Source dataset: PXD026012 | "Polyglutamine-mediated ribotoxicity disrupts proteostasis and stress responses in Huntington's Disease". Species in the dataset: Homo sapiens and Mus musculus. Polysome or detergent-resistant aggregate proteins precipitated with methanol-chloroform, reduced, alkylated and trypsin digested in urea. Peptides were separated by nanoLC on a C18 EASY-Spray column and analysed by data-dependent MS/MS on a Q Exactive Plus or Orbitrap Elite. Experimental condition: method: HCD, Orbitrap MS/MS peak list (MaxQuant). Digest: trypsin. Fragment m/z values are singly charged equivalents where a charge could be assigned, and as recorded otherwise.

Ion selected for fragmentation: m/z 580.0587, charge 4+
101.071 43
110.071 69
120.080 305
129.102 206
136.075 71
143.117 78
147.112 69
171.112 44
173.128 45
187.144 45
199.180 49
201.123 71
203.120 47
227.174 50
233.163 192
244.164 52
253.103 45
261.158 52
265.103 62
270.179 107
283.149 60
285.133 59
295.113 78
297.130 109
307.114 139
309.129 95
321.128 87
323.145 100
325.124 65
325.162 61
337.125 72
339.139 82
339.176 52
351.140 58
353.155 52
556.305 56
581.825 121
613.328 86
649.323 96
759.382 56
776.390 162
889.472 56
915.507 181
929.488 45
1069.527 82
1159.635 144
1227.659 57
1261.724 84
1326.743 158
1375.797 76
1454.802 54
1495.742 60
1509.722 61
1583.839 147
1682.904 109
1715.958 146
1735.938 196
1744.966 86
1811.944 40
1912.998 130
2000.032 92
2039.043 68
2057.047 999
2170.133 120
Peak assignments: 101.071 is Q immonium, 120.080 is F immonium, 233.163 is a2, 261.158 is b2, 929.488 is b17^2+, 1326.743 is y12, 1454.802 is y13, 1583.839 is y14, 1682.904 is y15, 1811.944 is y16, 1912.998 is y17, 2000.032 is y18, 2039.043 is y19-H2O, 2057.047 is y19, 2170.133 is y20
Matches:
1. FLGSTEVEQPKGTEVVRDAVR [99%]
PTMs: none | Formula: C100H165N29O34 | Calculated monoisotopic mass: 2316.2074 Da | Mass error: -0.7 ppm | Share of listed intensity explained: 38% | Bonds covered: 10 of 20 | Measured neutral mass: 2316.206 Da | Stretches of unproven order: P10-R17, D18-R21